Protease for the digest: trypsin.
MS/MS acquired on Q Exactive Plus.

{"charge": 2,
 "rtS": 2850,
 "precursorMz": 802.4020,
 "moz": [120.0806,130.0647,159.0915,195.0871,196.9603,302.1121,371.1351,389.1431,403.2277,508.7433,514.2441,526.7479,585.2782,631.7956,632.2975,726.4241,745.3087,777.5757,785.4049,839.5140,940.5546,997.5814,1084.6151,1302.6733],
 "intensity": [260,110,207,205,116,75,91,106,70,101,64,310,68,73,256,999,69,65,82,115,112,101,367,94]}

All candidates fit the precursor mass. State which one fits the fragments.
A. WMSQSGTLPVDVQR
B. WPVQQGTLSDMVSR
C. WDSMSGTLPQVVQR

C
Number of matched b and y ions: 0 for A, 0 for B and 8 for C.

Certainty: 0.99
Assignments:
159.0915 immonium W
302.1121 b2
371.1351 b3-H2O
389.1431 b3
726.4241 y6
839.5140 y7
940.5546 y8
997.5814 y9
1084.6151 y10
1302.6733 y12